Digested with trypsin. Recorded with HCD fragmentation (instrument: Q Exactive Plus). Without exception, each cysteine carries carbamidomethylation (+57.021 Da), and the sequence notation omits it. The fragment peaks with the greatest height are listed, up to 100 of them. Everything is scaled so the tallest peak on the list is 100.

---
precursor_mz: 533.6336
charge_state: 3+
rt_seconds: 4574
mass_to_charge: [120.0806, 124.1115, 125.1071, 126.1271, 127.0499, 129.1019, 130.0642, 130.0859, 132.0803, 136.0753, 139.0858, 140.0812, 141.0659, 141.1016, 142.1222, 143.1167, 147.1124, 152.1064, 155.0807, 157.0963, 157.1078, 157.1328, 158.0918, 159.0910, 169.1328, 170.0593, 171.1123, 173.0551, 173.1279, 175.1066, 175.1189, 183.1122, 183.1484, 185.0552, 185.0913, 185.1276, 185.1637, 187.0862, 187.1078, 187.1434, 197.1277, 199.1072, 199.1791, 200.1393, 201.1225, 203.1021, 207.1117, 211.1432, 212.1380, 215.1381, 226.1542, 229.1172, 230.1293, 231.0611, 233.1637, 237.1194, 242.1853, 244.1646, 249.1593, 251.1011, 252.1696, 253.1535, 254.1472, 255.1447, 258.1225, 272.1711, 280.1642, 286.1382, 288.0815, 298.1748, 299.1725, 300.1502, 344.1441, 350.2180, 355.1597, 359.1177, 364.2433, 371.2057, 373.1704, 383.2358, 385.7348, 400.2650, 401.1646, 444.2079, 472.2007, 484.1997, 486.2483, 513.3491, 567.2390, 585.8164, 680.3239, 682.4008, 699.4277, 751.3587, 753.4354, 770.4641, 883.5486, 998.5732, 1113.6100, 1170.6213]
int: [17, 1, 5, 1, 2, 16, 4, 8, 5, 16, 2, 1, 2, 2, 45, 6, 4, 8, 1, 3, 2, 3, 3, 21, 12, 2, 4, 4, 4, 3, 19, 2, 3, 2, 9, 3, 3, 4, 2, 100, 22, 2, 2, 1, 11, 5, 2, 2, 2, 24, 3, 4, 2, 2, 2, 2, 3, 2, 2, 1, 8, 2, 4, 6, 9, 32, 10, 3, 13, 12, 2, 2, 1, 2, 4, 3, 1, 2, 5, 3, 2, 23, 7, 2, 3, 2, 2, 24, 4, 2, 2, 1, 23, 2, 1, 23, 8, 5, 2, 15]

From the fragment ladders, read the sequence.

From precursor m/z 533.6336 and charge 3+, the neutral mass comes to 1597.879 Da.

For the y series, read from the C-terminus and start from water plus a proton (19.018):
y1 175.1189: +156.1011 = R
y2 272.1711: +97.0522 = P
y3 400.2650: +128.0939 = K
y4 513.3491: +113.0841 = L/I
y5 699.4277: +186.0786 = W
y6 770.4641: +71.0364 = A
y7 883.5486: +113.0845 = L/I
y8 998.5732: +115.0246 = D
y9 1113.6100: +115.0368 = D
y10 1170.6213: +57.0113 = G
From the last y ion up to MH+: 428.26 = residues not identified by this step

Partial sequence: [428.26 Da]GDDLAWLKPR. Mass does not tell L from I, so L stands for either.

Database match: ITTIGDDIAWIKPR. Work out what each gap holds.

ITTI accounts for the 428.26 gap (calc. 428.263).
Peptide mass: 1597.883 Da (calculated).

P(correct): 99%
Labelled peaks: int(IG-CO) = 143.1167, y1-H2O = 157.1078, int(IA-CO) = 157.1328, y1-NH3 = 158.0918, imm. W = 159.0910, int(IG) = 171.1123, int(GD) = 173.0551, int(TT-CO) = 175.1066, y1 = 175.1189, int(TT-H2O) = 185.0913, int(IA) = 185.1276, a2 = 187.1434, b2-H2O = 197.1277, int(DI-CO) = 201.1225, int(TT) = 203.1021, b2 = 215.1381, int(KP) = 226.1542, int(DI) = 229.1172, int(AW-CO) = 230.1293, int(DD) = 231.0611, int(IK) = 242.1853, y2-NH3 = 255.1447, int(AW) = 258.1225, y2 = 272.1711, int(IGD) = 286.1382, int(GDD) = 288.0815, b3-H2O = 298.1748, int(DDI) = 344.1441, y5^2+ = 350.2180, int(IAW) = 371.2057, y3-NH3 = 383.2358, y6^2+ = 385.7348, y3 = 400.2650, int(IGDD) = 401.1646, y4 = 513.3491, y10^2+ = 585.8164, y5-NH3 = 682.4008, y5 = 699.4277, y6-NH3 = 753.4354, y6 = 770.4641, y7 = 883.5486, y8 = 998.5732, y9 = 1113.6100, y10 = 1170.6213